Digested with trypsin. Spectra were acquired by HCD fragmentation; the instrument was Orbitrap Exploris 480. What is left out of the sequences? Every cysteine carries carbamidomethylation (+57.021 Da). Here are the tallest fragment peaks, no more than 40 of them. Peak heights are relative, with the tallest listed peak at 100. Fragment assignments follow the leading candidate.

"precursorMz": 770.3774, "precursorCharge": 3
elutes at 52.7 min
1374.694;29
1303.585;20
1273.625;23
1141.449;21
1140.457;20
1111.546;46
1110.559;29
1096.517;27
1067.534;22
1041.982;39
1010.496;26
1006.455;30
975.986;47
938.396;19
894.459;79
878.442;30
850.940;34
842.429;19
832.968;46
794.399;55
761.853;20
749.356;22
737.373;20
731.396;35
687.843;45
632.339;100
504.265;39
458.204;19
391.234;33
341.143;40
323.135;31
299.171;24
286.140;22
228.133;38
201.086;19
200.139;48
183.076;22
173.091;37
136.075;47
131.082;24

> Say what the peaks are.
- 136.075: immonium Y
- 173.091: a2
- 183.076: b2-H2O
- 200.139: internal LN-CO
- 201.086: b2
- 228.133: internal LN
- 341.143: b4-H2O
- 391.234: y3
- 632.339: y6
- 687.843: y13^2+
- 731.396: y7
- 737.373: y14^2+
- 794.399: y15^2+
- 842.429: y8-NH3
- 850.940: y16^2+
- 894.459: y17^2+
- 975.986: y18^2+
- 1110.559: y11
- 1273.625: y12
- 1374.694: y13

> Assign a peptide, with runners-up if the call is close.
1. EAGTYSLNVTYGGHQVPGSPFK	0.99